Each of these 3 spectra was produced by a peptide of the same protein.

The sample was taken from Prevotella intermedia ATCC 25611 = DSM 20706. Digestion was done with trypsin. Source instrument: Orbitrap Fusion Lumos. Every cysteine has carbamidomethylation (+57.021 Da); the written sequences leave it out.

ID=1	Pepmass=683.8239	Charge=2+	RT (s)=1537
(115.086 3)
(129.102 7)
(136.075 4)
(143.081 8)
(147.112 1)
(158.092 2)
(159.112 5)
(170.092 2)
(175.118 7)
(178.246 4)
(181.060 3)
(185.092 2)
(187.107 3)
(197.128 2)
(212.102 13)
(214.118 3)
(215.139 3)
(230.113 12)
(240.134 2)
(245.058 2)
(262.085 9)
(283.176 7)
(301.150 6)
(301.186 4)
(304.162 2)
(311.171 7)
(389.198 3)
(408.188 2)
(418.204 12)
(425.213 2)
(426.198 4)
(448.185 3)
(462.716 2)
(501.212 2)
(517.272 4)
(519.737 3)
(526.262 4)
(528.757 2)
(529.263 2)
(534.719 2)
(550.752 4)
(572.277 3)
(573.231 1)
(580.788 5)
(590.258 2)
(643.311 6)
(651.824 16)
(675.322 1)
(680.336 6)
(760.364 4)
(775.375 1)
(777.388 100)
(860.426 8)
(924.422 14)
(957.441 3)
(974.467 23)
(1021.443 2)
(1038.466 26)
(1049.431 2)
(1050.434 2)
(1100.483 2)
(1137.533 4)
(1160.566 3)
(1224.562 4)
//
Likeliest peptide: AASVNM(ox)PYVNER
Chance of being right: 99%
Other contenders: n/a
What each peak is: 115.086 = a2, 136.075 = immonium Y, 143.081 = b2, 158.092 = y1-NH3, 159.112 = int SV-CO, 175.118 = y1, 187.107 = int SV, 212.102 = b3-H2O, 214.118 = int VN, 230.113 = b3, 262.085 = int NM(ox), 301.150 = int SVN, 304.162 = y2, 311.171 = b4-H2O, 389.198 = y6++, 418.204 = y3, 425.213 = b5-H2O, 426.198 = b5-NH3, 448.185 = int SVNM(ox), 462.716 = y7++, 517.272 = y4, 519.737 = y8++, 526.262 = b6-CH4SO, 573.231 = b6-NH3, 590.258 = b6, 651.824 = prec-CH4SO++, 680.336 = y5, 760.364 = y6-NH3, 777.388 = y6, 860.426 = y7-CH4SO, 924.422 = y7, 974.467 = y8-CH4SO, 1021.443 = y8-NH3, 1038.466 = y8, 1137.533 = y9, 1160.566 = y10-CH4SO, 1224.562 = y10

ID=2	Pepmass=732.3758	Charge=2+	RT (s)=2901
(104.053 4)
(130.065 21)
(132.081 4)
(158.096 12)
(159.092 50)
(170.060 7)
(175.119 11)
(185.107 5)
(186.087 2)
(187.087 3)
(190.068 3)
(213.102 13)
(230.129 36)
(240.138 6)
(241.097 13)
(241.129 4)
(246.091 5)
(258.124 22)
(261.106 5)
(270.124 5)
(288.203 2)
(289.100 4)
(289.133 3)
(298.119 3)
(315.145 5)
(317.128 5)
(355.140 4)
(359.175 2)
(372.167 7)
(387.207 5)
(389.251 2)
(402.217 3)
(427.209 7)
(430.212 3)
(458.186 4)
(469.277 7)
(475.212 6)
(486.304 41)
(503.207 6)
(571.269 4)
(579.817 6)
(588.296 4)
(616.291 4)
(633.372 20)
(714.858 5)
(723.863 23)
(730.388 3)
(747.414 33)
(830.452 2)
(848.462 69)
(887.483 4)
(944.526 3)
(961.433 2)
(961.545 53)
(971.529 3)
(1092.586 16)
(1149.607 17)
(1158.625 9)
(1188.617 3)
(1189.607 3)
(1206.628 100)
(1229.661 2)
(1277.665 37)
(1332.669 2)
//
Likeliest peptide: WAGGMLTNFPTIR
Chance of being right: 99%
Other contenders: n/a
What each peak is: 104.053 = immonium M, 159.092 = immonium W, 175.119 = y1, 186.087 = int AGG, 230.129 = a2, 246.091 = int GGM, 258.124 = b2, 288.203 = y2, 315.145 = b3, 317.128 = int AGGM, 359.175 = int GGML, 372.167 = b4, 389.251 = y3, 469.277 = y4-NH3, 475.212 = a5, 486.304 = y4, 503.207 = b5, 588.296 = a6, 616.291 = b6, 633.372 = y5, 723.863 = prec-NH3++, 730.388 = y6-NH3, 747.414 = y6, 830.452 = y7-H2O, 848.462 = y7, 944.526 = y8-NH3, 961.545 = y8, 1092.586 = y9, 1149.607 = y10, 1188.617 = y11-H2O, 1189.607 = y11-NH3, 1206.628 = y11, 1277.665 = y12

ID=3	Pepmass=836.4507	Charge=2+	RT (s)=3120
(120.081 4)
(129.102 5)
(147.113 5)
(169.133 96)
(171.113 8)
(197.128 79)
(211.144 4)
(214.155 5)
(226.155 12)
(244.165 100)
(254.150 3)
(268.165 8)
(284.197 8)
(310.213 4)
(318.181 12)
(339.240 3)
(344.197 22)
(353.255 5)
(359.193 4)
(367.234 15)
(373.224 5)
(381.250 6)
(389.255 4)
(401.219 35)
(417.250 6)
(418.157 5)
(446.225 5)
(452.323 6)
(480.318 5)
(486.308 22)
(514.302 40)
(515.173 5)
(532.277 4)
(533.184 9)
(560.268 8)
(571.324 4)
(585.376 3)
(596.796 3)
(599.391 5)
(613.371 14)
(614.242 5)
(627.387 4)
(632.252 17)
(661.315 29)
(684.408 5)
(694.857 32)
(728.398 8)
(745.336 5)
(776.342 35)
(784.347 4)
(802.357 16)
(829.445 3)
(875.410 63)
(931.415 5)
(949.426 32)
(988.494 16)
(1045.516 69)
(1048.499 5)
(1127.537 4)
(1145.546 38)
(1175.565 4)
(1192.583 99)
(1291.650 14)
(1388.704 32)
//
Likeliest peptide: LGIPVFGIVDTNSDPK
Chance of being right: 99%
Other contenders: n/a
What each peak is: 120.081 = immonium F, 129.102 = y1-H2O, 147.113 = y1, 169.133 = int PV-CO, 171.113 = b2, 197.128 = int PV, 211.144 = int IP, 226.155 = y2-H2O, 244.165 = y2, 268.165 = int GIP, 284.197 = b3, 310.213 = int IPV, 318.181 = int FGI, 344.197 = int PVF, 353.255 = a4, 359.193 = y3, 367.234 = int GIPV, 381.250 = b4, 401.219 = int PVFG, 417.250 = int VFGI, 418.157 = int DTNS, 446.225 = y4, 452.323 = a5, 480.318 = b5, 514.302 = int PVFGI, 560.268 = y5, 596.796 = y11++, 599.391 = a6, 613.371 = int PVFGIV, 627.387 = b6, 661.315 = y6, 684.408 = b7, 694.857 = y13++, 776.342 = y7, 875.410 = y8, 988.494 = y9, 1045.516 = y10, 1175.565 = y11-NH3, 1192.583 = y11, 1291.650 = y12, 1388.704 = y13

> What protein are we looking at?
Small ribosomal subunit protein uS2 (rpsB, A0A2G9IGJ8).

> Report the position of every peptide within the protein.
AASVNMPYVNER (84-95), WAGGMLTNFPTIR (96-108), LGIPVFGIVDTNSDPK (179-194).

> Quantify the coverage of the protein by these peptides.
Covered: 41 of 280 residues = 15%.